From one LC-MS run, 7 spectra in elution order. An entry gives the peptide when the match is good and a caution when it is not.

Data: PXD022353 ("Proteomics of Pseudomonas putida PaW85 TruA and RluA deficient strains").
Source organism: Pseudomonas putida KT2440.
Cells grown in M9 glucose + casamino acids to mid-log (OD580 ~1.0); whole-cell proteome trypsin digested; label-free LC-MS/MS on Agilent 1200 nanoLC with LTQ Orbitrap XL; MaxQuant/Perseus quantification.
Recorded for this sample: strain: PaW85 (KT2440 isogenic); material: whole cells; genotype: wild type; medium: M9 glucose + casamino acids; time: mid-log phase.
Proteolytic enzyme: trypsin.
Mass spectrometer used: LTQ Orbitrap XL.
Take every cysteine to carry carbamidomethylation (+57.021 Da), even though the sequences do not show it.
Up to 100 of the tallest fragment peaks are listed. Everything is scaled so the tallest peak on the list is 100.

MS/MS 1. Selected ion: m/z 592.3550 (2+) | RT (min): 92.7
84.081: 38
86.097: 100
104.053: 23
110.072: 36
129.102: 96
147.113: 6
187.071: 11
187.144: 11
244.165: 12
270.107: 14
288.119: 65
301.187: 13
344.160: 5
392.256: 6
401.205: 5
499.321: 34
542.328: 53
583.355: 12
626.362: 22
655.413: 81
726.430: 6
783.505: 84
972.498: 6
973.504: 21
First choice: ADTIKIGIAGPK 99%
Observed mass: 1182.695 Da
Termini: one end was not made by the enzyme
Fragment assignments: 147.113 = y1; 244.165 = y2; 301.187 = y3; 542.328 = y6; 655.413 = y7; 783.505 = y8; 392.256 = y8(2+); 499.321 = y10(2+); 187.071 = b2; 288.119 = b3; 401.205 = b4; 129.102 = y1-H2O; 270.107 = b3-H2O; 583.355 = parent-H2O(2+); 84.081 = K-NH3 immonium; 86.097 = L/I immonium

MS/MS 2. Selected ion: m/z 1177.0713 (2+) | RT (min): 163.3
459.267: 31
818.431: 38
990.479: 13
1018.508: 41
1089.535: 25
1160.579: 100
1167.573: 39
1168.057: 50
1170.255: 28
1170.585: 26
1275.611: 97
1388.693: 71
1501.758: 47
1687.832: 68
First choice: LGSDYQGELLDAAAEACKGGVAR as its M+2 isotope 85%; else none of these 15%
Observed mass: 2352.128 Da (M+2 peak)
Fragment assignments: 459.267 = y5; 818.431 = y8; 1018.508 = y10; 1089.535 = y11; 1160.579 = y12; 1275.611 = y13; 1388.693 = y14; 1501.758 = y15; 1687.832 = y17

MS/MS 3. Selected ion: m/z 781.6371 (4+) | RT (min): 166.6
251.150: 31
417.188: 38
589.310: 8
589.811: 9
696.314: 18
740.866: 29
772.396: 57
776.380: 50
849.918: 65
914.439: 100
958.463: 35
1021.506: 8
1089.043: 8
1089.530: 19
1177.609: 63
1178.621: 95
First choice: HLDGICHIYVSQHADLDKAWDVAFNAK 55%; else none of these 45%
Observed mass: 3122.519 Da
Fragment assignments: 1021.506 = y9; 958.463 = y17(2+); 1089.530 = y19(2+); 251.150 = b2; 696.314 = b6; 417.188 = b7(2+)

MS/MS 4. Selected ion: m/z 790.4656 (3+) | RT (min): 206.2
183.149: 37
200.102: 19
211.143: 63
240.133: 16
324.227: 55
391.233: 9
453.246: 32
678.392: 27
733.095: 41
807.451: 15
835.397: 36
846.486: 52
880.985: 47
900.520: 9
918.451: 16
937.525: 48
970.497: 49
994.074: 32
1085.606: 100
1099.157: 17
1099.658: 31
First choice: VAPLLLFSELAKPAAPAPKPSLH as its M+2 isotope 90%
Observed mass: 2368.375 Da (M+2 peak)
Fragment assignments: 453.246 = y4; 678.392 = y6; 846.486 = y8; 1085.606 = y11; 807.451 = y16(2+); 880.985 = y17(2+); 937.525 = y18(2+); 994.074 = y19(2+); 1099.157 = y21(2+); 733.095 = y21(3+); 183.149 = internal-PL-CO; 211.143 = internal-PL; 240.133 = internal-PAA; 324.227 = internal-PLL; 1099.658 = y21(2+) 13C

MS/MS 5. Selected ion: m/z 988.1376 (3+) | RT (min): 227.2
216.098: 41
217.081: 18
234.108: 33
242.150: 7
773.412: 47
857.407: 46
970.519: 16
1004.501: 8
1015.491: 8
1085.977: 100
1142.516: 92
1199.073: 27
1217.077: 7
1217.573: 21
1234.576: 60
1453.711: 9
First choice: TYEGYPHGMPTTHADVINADLLAFIQS as its M+1 isotope 60%; else none of these 40%
Observed mass: 2961.391 Da (M+1 peak)
Fragment assignments: 234.108 = y2; 1085.977 = b20(2+); 1142.516 = b21(2+); 1199.073 = b22(2+); 1234.576 = b23(2+); 216.098 = y2-H2O; 217.081 = y2-NH3; 242.150 = internal-IQ

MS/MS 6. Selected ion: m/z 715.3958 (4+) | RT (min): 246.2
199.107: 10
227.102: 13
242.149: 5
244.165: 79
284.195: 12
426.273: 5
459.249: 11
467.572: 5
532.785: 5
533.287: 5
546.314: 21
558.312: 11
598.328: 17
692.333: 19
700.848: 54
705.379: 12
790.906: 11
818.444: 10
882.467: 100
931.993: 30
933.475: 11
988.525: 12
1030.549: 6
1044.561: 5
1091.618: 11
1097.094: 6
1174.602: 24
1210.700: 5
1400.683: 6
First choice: AVIAAIQSGALVGAETEHLDIINLDVPK as its M+1 isotope 90%
Observed mass: 2857.554 Da (M+1 peak)
Fragment assignments: 244.165 = y2; 818.444 = y14(2+); 882.467 = y16(2+); 931.993 = y17(2+); 988.525 = y18(2+); 284.195 = b3; 426.273 = b5; 1030.549 = b21(2+); 242.149 = internal-IQ

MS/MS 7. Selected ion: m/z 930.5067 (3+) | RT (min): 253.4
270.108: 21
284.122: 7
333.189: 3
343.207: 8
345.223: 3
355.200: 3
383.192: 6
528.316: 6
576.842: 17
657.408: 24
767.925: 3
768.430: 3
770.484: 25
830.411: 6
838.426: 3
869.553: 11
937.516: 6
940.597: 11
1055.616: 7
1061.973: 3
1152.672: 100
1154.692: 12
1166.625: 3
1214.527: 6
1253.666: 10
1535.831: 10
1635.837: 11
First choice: SKGVGVYFVTQSPGDLPDAVLAQLGLR as its M+2 isotope 90%
Observed mass: 2788.498 Da (M+2 peak)
Fragment assignments: 345.223 = y3; 657.408 = y6; 770.484 = y7; 869.553 = y8; 940.597 = y9; 1055.616 = y10; 1152.672 = y11; 576.842 = y11(2+); 767.925 = y15(2+); 528.316 = b6; 937.516 = b9; 1166.625 = b11; 1253.666 = b12; 1635.837 = b16; 355.200 = b4-NH3; 270.108 = internal-PGD; 284.122 = internal-PDA; 383.192 = internal-PGDL; 768.430 = y15(2+) 13C